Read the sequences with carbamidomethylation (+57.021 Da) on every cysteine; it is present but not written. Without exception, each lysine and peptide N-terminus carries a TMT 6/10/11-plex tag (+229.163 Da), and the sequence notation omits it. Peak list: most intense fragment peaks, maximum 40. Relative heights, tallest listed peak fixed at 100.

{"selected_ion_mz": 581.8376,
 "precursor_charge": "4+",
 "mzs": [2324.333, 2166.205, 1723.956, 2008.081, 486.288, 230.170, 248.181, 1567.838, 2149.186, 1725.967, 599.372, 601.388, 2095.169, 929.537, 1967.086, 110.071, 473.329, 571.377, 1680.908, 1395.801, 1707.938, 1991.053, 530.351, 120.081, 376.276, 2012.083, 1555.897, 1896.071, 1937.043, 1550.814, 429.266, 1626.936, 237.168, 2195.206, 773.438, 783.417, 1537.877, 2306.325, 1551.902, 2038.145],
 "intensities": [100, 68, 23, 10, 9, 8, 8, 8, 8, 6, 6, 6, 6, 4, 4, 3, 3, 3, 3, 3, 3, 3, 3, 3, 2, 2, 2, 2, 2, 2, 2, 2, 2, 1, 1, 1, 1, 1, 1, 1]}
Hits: {"QQLQMEVKMLSSSK": 0.90}
Elemental formula: C92[13C]12H181N22[15N]3O29S2
Calculated mass: 2323.3212 Da
Intensity explained: 41%
Protein's organism: Homo sapiens
Observed mass: 2323.321 Da
Annotation:
mz,ion
376.276,y1
1725.967,y11
486.288,b2
599.372,b3
571.377,a3
2324.333,prec
230.170,tag ion

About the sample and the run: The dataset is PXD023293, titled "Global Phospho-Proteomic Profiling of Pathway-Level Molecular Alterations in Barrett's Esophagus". Origin (species): Homo sapiens. Conditions of this sample: material: esophageal biopsy; multiplexed: Barrett's esophagus, paired adjacent normal and non-Barrett's control biopsies. The sample was digested using trypsin. Spectrometer: Q Exactive HF-X. Fragment peaks have been charge-reduced to 1+ wherever their charge could be determined.